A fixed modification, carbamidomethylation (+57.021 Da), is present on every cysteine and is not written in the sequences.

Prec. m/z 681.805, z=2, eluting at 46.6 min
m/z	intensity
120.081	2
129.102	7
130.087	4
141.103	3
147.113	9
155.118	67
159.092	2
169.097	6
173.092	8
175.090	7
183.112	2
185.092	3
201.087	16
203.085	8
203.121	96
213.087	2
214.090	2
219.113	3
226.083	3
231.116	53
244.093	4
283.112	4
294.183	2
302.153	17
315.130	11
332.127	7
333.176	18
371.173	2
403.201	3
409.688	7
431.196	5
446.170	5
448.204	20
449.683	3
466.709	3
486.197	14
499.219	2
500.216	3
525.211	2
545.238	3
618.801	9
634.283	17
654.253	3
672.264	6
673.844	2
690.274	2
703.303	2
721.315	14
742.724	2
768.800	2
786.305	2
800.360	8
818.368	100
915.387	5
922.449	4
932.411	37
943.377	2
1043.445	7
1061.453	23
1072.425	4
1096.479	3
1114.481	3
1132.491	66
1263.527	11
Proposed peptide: VMAENPSWDGEK, high
Mods: none
Formula: C58H87N15O21S
Calculated mass: 1361.5922 Da
Taxon: Trichoplusia ni
Observed mass: 1361.595 Da
Order taken from the database: G10-E11
Assignments:
120.081	2	unknown
129.102	7	y1-H2O
130.087	4	y1-NH3
141.103	3	unknown
147.113	9	y1
155.118	67	unknown
159.092	2	imm(W)
169.097	6	unknown
173.092	8	internal AE-CO
175.090	7	internal MA-CO
183.112	2	unknown
185.092	3	internal PS
201.087	16	internal AE
203.085	8	internal MA
203.121	96	a2
213.087	2	unknown
214.090	2	unknown
219.113	3	unknown
226.083	3	internal EN-H2O
231.116	53	b2
244.093	4	internal EN
283.112	4	unknown
294.183	2	unknown
302.153	17	b3
315.130	11	internal AEN
332.127	7	internal MAE
333.176	18	y3
371.173	2	internal PSW
403.201	3	a4
409.688	7	y7^2
431.196	5	b4
446.170	5	internal MAEN
448.204	20	y4
449.683	3	unknown
466.709	3	y8^2
486.197	14	internal PSWD
499.219	2	unknown
500.216	3	unknown
525.211	2	unknown
545.238	3	b5
618.801	9	unknown
634.283	17	y5
654.253	3	unknown
672.264	6	internal PSWDGE
673.844	2	unknown
690.274	2	unknown
703.303	2	y6-H2O
721.315	14	y6
742.724	2	unknown
768.800	2	unknown
786.305	2	unknown
800.360	8	y7-H2O
818.368	100	y7
915.387	5	unknown
922.449	4	unknown
932.411	37	y8
943.377	2	unknown
1043.445	7	y9-H2O
1061.453	23	y9
1072.425	4	unknown
1096.479	3	unknown
1114.481	3	y10-H2O
1132.491	66	y10
1263.527	11	y11

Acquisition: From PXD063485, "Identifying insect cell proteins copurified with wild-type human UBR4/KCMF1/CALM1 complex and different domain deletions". Sample origin: Trichoplusia ni. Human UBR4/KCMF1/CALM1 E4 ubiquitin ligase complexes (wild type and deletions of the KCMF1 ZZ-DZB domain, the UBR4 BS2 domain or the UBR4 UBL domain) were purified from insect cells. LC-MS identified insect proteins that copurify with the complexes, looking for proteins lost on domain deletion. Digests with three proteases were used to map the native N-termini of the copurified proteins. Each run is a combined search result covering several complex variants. Experimental condition: strain: High Five cells; material: purified recombinant human UBR4/KCMF1/CALM1 complex with copurified insect proteins; extract: HisTrap affinity and size-exclusion purification. The proteins underwent trypsin digestion. Tandem mass spectra were obtained on Orbitrap Exploris 480 by means of HCD fragmentation.